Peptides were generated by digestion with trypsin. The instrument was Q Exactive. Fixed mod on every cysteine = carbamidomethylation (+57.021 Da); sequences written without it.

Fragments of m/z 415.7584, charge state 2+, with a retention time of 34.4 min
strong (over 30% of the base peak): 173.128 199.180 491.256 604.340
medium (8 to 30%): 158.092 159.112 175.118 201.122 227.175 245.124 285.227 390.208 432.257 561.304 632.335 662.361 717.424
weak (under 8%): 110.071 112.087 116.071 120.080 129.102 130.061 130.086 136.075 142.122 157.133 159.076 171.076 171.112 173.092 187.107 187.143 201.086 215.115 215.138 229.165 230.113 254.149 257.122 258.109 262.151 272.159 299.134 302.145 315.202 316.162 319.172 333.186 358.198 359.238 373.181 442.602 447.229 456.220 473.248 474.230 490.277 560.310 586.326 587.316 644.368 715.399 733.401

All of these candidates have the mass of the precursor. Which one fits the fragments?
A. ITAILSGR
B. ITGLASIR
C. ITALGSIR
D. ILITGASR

Option D: ILITGASR.

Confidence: 0.99
What each peak is: 175.118 y1, 262.151 y2, 333.186 y3, 390.208 y4, 491.256 y5, 604.340 y6, 717.424 y7, 227.175 b2, 158.092 y1-17, 245.124 y2-17, 316.162 y3-17, 373.181 y4-17, 473.248 y5-18, 474.230 y5-17, 586.326 y6-18, 587.316 y6-17, 199.180 a2, 159.076 int. TG, 187.143 int. IT-28, 215.138 int. IT, 230.113 int. TGA, 112.087 imm(R-17)
Probable second peptide in the scan: VATAMALR, charge 2, m/z 416.74; its peaks: 171.112 b2, 272.159 b3, 359.238 y3, 490.277 y4, 662.361 y6, 733.401 y7